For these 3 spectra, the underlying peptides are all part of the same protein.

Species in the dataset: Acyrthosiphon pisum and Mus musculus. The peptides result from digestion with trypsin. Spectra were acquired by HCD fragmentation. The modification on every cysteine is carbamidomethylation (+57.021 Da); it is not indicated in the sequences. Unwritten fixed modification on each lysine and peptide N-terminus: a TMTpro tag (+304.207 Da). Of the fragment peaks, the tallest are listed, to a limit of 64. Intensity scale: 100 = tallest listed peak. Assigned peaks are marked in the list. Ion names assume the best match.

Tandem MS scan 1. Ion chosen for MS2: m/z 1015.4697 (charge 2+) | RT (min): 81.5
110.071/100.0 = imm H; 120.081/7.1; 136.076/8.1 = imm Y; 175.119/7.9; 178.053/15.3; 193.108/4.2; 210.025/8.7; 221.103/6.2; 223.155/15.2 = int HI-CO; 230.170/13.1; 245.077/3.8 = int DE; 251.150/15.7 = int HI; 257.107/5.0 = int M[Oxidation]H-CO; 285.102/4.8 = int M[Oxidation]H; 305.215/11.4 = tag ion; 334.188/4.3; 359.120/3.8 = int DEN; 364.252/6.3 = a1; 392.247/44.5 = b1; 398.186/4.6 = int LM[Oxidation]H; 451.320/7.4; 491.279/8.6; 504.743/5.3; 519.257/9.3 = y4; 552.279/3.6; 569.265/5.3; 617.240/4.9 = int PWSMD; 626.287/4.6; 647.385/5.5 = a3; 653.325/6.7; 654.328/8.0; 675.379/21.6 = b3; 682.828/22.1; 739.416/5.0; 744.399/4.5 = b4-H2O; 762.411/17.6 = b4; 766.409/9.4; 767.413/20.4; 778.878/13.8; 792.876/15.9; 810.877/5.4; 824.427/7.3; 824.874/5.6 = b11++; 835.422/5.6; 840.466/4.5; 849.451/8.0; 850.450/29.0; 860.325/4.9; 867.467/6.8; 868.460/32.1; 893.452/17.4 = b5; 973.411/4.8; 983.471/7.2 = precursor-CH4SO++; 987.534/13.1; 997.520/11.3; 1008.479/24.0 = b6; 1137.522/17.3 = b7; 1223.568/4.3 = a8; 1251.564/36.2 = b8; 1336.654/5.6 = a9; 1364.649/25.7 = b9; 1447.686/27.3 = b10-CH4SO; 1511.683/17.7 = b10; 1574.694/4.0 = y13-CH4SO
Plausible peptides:
* SPWSMDENLM[Oxidation]HISY (high, 99%)

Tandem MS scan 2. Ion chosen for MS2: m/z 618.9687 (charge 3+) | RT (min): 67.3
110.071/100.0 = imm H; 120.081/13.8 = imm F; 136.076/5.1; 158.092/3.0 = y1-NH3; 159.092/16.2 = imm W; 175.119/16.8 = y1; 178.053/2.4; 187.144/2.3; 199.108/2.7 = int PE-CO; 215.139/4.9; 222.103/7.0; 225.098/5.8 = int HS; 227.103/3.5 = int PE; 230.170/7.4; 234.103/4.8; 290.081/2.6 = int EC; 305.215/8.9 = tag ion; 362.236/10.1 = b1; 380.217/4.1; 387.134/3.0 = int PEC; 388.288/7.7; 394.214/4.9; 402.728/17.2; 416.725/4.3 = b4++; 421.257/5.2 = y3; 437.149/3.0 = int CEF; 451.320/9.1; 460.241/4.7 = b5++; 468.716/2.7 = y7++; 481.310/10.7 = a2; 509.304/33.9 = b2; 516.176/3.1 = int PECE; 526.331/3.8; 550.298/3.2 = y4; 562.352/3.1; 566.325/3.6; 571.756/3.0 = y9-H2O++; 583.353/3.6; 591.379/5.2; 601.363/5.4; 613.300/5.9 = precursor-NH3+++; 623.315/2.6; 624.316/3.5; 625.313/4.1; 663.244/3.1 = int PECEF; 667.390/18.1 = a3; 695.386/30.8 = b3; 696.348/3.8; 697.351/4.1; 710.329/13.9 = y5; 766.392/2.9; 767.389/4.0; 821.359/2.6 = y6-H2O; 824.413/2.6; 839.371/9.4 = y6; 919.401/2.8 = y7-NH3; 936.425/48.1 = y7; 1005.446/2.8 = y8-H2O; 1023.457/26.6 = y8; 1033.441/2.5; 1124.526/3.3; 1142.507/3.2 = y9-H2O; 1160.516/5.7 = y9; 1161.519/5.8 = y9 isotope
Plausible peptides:
* GFWHSPECEFVR (high, 99%)

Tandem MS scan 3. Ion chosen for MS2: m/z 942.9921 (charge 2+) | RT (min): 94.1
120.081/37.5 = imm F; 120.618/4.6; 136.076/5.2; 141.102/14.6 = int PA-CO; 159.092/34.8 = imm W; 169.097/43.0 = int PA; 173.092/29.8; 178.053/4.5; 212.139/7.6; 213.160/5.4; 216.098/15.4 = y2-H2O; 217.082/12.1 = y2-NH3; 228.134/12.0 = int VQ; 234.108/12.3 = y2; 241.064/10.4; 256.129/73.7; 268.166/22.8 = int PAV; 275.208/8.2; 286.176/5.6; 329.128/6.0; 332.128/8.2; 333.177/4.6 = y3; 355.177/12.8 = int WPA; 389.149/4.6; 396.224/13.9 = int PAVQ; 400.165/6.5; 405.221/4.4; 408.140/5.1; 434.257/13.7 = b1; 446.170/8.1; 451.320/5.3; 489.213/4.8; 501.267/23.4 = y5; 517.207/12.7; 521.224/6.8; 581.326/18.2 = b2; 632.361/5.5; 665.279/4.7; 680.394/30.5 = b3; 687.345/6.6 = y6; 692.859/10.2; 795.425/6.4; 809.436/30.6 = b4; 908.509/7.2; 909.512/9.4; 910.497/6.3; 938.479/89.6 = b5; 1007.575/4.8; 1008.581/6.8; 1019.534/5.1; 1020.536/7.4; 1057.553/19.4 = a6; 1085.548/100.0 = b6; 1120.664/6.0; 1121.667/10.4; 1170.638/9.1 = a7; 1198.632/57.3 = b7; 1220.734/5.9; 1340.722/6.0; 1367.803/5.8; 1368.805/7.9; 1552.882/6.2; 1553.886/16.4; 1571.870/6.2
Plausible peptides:
* EFVEEFIWPAVQS (high, 99%)

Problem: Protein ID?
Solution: Argininosuccinate synthase (Ass1, P16460, Mus musculus).

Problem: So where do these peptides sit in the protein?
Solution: EFVEEFIWPAVQS (67-79), SPWSMDENLMHISY (177-190), GFWHSPECEFVR (324-335).

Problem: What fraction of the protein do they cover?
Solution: 39 of 412 residues, which is 9%.